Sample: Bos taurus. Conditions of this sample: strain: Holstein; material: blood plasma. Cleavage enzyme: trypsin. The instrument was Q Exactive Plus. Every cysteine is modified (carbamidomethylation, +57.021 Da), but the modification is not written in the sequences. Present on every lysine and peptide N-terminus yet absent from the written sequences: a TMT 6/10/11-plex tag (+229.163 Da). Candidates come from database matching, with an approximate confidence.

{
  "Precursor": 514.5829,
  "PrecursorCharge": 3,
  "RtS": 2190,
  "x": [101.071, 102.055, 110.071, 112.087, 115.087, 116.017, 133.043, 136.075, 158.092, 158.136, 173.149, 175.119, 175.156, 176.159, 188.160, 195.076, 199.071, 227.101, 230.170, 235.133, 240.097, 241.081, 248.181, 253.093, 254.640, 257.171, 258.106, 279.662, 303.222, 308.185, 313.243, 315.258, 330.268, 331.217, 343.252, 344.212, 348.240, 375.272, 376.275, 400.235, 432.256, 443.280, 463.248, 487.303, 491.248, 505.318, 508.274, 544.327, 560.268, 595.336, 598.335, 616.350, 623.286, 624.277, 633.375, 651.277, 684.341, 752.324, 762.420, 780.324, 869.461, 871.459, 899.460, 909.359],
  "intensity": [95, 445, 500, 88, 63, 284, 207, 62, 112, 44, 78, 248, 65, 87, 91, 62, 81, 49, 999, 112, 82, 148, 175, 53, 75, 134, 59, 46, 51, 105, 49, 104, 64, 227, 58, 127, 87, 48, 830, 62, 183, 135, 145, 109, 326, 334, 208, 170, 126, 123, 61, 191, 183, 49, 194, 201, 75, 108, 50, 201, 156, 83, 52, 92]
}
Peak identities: whole tag 230.170 | y(1) 376.275 | imm. E 102.055 | y(2) 505.318 | b(2) 491.248 | b(1) 331.217 | imm. C(cam) 133.043 | b(3) 651.277 | b(4) 780.324 | y(3) 633.375 | y(3)-NH3 616.350 | a(3) 623.286 | a(2) 463.248 | y(2)-H2O 487.303 | a(4) 752.324 | y(3)-H2O^2 308.185 | imm. Q 101.071 | b(5) 909.359 | a(1) 303.222 | y(4) 762.420
Candidate: TCCEEQEK, probability 99%
Mods: only the fixed ones
Chemical formula: C56[13C]8H106N14[15N]2O23S2
Precursor mass error: +0.1 ppm
Bonds covered: 7 of 7
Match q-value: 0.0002